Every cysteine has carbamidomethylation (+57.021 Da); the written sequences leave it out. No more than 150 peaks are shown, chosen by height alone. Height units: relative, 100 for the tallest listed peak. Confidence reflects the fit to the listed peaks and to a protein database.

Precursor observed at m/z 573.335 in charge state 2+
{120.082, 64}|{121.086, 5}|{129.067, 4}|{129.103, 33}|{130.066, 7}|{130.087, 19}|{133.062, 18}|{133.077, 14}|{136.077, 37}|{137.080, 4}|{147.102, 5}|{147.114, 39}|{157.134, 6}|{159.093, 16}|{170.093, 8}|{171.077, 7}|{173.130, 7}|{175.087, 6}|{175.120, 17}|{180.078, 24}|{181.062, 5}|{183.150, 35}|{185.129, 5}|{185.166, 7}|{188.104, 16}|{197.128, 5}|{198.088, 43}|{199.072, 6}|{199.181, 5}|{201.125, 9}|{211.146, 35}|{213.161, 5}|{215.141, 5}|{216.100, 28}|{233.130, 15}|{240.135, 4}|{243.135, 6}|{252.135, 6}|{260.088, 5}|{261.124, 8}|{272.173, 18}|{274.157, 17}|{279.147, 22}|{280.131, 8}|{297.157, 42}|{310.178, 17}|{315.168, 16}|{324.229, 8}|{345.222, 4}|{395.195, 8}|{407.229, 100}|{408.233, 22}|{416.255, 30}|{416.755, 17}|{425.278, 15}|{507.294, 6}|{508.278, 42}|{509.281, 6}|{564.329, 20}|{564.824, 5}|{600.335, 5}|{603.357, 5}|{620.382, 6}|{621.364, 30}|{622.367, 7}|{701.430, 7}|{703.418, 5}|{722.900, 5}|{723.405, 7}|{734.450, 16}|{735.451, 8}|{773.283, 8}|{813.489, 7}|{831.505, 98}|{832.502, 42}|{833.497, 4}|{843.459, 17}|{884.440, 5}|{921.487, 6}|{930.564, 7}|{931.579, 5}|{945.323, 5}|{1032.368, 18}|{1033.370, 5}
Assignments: 147.114: y1 +K | 310.178: y2 +Y | 407.229: y3 +P | 508.278: y4 +T | 621.364: y5 +L | 734.450: y6 +L | 831.505: y7 +P | 416.255: y7^2+ | 930.564: y8 +V | 216.100: b2 +QS | 315.168: b3 +V | 129.103: y1-18 | 130.087: y1-17 | 603.357: y5-18 | 813.489: y7-18 | 198.088: b2-18 | 199.072: b2-17 | 297.157: b3-18 | 395.195: b4-17 | 507.294: b5-18 | 620.382: b6-18 | 188.104: a2 | 564.329: precursor-18^2+ | 183.150: internal PL-28 | 197.128: internal VP | 211.146: internal PL | 215.141: internal LT | 233.130: internal PY-28 | 261.124: internal PY | 324.229: internal PLL | 425.278: internal PLLT | 136.077: immonium Y | 137.080: immonium Y iso1 | 408.233: y3 iso1 | 416.755: y7^2+ iso1 | 509.281: y4 iso1 | 622.367: y5 iso1 | 735.451: y6 iso1 | 832.502: y7 iso1
Assignment: QSVPLLTPYK (prob. 0.99)
Mods: none
Formula: C54H88N12O15
Calculated monoisotopic mass: 1144.6492 Da
Share of listed intensity explained: 67%
Observed mass: 1144.655 Da
Residues the ladder does not order: Q1-S2

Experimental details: The biological material was derived from Arabidopsis thaliana. Soluble proteins from ground 6 DAS seedlings in HEPES buffer, short SDS-PAGE, in-gel trypsin digestion; nanoLC on a 40 cm C18 column, 60 min gradient, Q Exactive HF DDA (top 30). The sample: strain: Col-0; genotype: wild type; material: seedlings (cotyledons); treatment: lincomycin; time: 6 days after sowing; extract: soluble protein fraction. Enzymatic digestion was performed using trypsin.